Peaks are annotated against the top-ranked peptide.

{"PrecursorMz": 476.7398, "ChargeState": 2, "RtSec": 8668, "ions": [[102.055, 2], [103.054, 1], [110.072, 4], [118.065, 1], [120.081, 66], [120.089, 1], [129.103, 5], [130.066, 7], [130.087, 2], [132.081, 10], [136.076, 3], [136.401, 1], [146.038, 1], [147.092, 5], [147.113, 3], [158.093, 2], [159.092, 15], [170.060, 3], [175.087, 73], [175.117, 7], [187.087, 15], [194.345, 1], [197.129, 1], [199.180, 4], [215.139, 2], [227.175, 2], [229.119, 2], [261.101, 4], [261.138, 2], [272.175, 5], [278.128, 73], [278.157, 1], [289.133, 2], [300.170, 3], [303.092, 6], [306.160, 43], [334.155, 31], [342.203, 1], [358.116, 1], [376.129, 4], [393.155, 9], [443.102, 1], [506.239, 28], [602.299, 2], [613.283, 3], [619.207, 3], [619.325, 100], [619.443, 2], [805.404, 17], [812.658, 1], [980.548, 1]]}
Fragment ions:
120.081,imm. F
158.093,y1-NH3
159.092,imm. W
175.117,y1
199.180,int(LI-CO)
227.175,int(LI)
229.119,int(ID)
261.101,y2-NH3
272.175,int(WL-CO)
278.128,y2
300.170,int(WL)
306.160,a2
334.155,b2
342.203,int(LID)
376.129,y3-NH3
393.155,y3
506.239,y4
602.299,y5-NH3
619.325,y5
805.404,y6
Top candidate: FWLIDCR
Probability: 0.99
Monoisotopic mass: 951.4637 Da
Explained intensity: 71%
Backbone bonds with an ion: 6 of 6
Species: Homo sapiens
Residues whose order the peaks leave open: none

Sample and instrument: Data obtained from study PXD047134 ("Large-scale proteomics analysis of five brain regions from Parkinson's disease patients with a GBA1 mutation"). The sample was prepared from Homo sapiens. Sample details: material: brain tissue; clinical group: idiopathic Parkinson's disease. enzyme=trypsin. MS/MS on Q Exactive HF, fragmentation by HCD.